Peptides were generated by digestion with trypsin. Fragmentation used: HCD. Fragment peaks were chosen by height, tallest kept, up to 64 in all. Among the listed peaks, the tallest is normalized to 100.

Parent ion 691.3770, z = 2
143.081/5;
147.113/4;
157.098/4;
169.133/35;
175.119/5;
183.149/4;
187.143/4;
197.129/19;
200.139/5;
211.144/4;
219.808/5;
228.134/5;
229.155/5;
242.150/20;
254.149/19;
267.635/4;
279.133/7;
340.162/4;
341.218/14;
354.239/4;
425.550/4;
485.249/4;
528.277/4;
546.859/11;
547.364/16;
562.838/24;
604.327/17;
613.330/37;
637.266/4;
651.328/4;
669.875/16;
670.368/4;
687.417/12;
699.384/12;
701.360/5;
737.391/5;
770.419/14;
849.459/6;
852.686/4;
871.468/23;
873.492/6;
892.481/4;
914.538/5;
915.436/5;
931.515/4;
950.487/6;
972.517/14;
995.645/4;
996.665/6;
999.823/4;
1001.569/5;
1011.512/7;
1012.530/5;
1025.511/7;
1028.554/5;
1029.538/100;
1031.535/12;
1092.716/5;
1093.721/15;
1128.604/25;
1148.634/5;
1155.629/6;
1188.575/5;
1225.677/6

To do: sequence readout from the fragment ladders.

Converting the precursor at m/z 691.3770 (2+) to neutral mass gives 1380.739 Da.

y series, reading in from the C-terminus, initial value water plus a proton (19.018):
y1 175.119: +156.101 = R
y3 485.249: +310.130 = possibly F + Y (order not shown)
y5 699.384: +214.135 = possibly L/I + T (order not shown)
y6 770.419: +71.035 = A
y7 871.468: +101.049 = T
y8 972.517: +101.049 = T
y9 1029.538: +57.021 = G
y10 1128.604: +99.066 = V
Delta (MH+ - last y): 253.14 = possibly P + R (order not shown)

b fragments, read from the N-terminus, starting with one proton (1.007):
b? 157.098: +156.091 = possibly R, or G + V (order not shown)
b? 254.149: +97.051 = P

What the steps support is [156.091 Da]PVGTTA[214.135 Da][310.130 Da]R; they leave the rest open.

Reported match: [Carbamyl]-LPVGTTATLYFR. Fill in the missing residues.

156.091: [Carbamyl]-L, 156.090 by calculation
214.135: TL, 214.132 by calculation
310.130: YF, 310.132 by calculation
Calculated mass 1380.740 Da; observed 1380.739 Da.

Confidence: secure, 99%
Ion assignments:
b1: 157.098
internal-PV-CO: 169.133
y1: 175.119
internal-PV: 197.129
b2: 254.149
y3: 485.249
y11-H2O²⁺: 604.327
y11²⁺: 613.330
y5: 699.384
y6: 770.419
y7: 871.468
y8: 972.517
y9: 1029.538
y10: 1128.604